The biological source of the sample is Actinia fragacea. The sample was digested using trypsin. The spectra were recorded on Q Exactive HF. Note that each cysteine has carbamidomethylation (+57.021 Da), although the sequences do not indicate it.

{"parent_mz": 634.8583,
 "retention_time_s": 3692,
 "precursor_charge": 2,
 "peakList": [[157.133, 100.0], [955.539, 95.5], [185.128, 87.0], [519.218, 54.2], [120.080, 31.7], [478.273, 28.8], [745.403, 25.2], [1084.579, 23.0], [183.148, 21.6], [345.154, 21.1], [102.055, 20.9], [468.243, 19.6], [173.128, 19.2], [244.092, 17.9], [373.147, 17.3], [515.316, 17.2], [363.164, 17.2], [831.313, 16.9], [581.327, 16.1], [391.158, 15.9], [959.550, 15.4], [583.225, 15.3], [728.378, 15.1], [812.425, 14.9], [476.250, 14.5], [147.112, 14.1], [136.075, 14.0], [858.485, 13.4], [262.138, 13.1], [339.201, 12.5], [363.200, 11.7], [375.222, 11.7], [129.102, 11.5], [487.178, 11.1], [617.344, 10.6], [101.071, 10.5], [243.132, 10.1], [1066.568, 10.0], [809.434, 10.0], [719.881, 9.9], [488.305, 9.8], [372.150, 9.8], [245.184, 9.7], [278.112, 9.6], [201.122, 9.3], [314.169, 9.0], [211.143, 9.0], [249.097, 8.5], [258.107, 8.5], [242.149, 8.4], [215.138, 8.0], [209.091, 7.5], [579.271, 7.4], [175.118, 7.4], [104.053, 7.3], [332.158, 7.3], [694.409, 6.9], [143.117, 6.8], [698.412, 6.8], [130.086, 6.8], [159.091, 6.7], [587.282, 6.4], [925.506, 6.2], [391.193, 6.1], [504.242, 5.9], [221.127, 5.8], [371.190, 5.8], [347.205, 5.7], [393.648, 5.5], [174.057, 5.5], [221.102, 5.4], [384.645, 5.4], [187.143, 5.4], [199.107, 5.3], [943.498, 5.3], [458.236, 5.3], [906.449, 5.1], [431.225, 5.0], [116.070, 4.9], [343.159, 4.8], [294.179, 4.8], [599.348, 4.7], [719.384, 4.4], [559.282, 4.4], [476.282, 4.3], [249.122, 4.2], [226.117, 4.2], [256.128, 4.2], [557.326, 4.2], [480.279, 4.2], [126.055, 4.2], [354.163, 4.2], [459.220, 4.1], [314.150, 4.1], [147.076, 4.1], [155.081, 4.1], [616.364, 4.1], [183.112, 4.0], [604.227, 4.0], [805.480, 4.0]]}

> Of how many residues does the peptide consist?
Peptide length = 11 residues.

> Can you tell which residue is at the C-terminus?
Lysine (K)

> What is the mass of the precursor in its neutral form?
1267.702 Da [(m/z − 1.00728) × 2].

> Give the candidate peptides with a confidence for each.
ALEPIQELLDK
Assignment confidence: high, 99%

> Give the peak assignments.
- immonium Q, 101.071
- immonium E, 102.055
- y1-H2O, 129.102
- y1-NH3, 130.086
- y1, 147.112
- a2, 157.133
- b2, 185.128
- y2, 262.138
- b3, 314.169
- internal PIQ, 339.201
- internal IQE, 371.190
- y3, 375.222
- internal EPIQ, 468.243
- y8++, 478.273
- y4, 488.305
- internal PIQEL, 581.327
- y5, 617.344
- internal PIQELL, 694.409
- y6-NH3, 728.378
- y6, 745.403
- y7, 858.485
- y8, 955.539
- y9-H2O, 1066.568
- y9, 1084.579